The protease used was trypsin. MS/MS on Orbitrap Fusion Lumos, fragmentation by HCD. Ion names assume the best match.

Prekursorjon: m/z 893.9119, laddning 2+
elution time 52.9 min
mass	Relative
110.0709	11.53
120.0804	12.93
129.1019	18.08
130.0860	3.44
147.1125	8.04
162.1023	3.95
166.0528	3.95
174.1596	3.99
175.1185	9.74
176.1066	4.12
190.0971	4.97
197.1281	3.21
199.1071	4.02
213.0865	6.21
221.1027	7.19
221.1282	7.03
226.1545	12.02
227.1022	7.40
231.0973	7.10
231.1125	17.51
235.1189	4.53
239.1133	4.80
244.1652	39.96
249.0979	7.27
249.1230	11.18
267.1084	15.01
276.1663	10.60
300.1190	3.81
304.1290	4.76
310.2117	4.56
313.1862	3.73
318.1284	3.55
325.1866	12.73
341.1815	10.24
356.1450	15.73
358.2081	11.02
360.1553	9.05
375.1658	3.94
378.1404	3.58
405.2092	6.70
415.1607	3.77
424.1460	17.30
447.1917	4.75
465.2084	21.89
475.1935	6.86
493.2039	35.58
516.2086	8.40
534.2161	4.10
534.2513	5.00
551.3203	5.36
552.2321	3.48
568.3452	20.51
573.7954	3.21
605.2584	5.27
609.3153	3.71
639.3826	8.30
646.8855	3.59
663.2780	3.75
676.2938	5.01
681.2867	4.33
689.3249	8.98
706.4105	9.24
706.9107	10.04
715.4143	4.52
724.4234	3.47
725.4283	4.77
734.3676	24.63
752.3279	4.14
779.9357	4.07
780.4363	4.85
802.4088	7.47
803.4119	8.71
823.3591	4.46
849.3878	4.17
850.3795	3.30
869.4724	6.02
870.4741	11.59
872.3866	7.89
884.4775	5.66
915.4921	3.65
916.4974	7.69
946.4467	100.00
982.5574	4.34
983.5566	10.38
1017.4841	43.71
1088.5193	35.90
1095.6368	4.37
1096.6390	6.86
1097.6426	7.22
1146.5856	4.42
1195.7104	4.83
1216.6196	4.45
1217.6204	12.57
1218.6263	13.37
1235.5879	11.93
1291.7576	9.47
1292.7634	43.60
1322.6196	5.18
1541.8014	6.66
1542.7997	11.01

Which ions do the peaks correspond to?
* 175.1185 = y1
* 276.1663 = y2
* 405.2092 = y3
* 534.2513 = y4
* 734.3676 = y6
* 849.3878 = y7
* 946.4467 = y8
* 1017.4841 = y9
* 1088.5193 = y10
* 1235.5879 = y11
* 1322.6196 = y12
* 249.1230 = b2
* 552.2321 = b5
* 465.2084 = y8-17^2+
* 231.1125 = b2-18
* 360.1553 = b3-18
* 447.1917 = b4-18
* 534.2161 = b5-18
* 681.2867 = b6-18
* 752.3279 = b7-18
* 823.3591 = b8-18
* 221.1282 = a2
* 300.1190 = int(PDS)
* 318.1284 = int(TES)
* 120.0804 = imm F

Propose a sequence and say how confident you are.
- FTESSFAAPDSIQ(deam)ETR [0.99]

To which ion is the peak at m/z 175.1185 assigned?
The peak at m/z 175.1185 is y1: the last residue (R), charge 1+.